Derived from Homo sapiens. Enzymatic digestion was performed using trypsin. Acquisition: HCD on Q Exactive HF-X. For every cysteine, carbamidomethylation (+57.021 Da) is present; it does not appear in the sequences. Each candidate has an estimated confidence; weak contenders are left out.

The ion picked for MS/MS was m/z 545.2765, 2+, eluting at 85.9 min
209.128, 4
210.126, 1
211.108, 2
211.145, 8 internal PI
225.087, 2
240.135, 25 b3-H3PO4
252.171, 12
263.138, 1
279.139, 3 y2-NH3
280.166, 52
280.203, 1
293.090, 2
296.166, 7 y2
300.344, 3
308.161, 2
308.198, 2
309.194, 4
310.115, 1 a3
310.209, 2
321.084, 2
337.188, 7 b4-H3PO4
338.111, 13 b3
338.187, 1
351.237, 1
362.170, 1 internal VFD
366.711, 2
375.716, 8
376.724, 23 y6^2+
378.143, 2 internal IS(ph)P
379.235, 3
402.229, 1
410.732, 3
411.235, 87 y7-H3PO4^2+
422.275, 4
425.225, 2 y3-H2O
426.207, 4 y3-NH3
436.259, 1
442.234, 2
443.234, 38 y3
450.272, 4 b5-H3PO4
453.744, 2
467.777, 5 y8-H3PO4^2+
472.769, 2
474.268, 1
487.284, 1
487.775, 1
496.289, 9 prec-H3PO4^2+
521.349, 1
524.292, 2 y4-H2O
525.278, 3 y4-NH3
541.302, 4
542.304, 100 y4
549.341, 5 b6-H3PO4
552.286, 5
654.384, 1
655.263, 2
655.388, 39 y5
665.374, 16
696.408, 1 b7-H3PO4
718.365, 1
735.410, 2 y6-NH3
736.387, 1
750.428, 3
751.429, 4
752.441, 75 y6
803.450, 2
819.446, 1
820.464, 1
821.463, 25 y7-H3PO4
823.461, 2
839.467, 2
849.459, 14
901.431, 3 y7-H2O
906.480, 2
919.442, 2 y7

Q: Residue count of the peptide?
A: 9 residues.

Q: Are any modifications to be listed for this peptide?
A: Yes. On the peptide: phosphorylation on S3 and a heavy SILAC label on R9.

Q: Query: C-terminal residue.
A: Arginine, R.

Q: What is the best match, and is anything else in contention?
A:
#1 GIS(ph)PIVFDR(+6) (near certain)

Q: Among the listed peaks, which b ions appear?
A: b3.